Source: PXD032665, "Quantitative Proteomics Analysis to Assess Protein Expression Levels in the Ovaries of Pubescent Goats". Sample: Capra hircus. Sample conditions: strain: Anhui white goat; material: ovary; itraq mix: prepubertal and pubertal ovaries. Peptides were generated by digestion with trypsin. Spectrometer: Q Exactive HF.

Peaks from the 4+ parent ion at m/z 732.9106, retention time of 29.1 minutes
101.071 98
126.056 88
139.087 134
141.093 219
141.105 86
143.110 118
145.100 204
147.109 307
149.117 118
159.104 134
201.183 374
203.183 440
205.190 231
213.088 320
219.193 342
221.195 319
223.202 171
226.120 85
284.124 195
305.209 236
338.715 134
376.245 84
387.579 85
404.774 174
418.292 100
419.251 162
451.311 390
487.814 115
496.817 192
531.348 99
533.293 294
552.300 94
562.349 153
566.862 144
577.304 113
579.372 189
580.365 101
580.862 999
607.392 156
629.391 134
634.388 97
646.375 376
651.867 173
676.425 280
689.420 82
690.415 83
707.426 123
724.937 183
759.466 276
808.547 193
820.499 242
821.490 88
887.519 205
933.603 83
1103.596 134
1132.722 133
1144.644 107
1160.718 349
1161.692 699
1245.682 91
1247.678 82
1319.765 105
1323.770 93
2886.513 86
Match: [iTRAQ8plex]-AK[iTRAQ8plex]PSPAPPPTTTAPDASGPQK[iTRAQ8plex]
Certainty: 0.90
Other candidates: none in contention
Modifications: an iTRAQ 8-plex tag on the N-terminus, an iTRAQ 8-plex tag on K2 and an iTRAQ 8-plex tag on K21
Calculated mass: 2927.6484 Da
Precursor mass error: -12.0 ppm
Backbone bonds with an ion: 9 of 20
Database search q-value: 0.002
Organism: Capra hircus
Residues whose order the peaks leave open: P3-S4, P5-A6, P8-A13, P14-G18
Fragment assignments: 101.071 [immonium Q] | 284.124 [int. APD] | 305.209 [cleaved tag] | 338.715 [y3++] | 376.245 [b1] | 404.774 [b2++] | 451.311 [y1] | 487.814 [b4-H2O++] | 496.817 [b4++] | 552.300 [y8++] | 562.349 [y2-NH3] | 579.372 [y2] | 580.862 [b6++] | 629.391 [b7++] | 676.425 [y3] | 808.547 [b2] | 1103.596 [y8] | 1132.722 [a6] | 1160.718 [b6]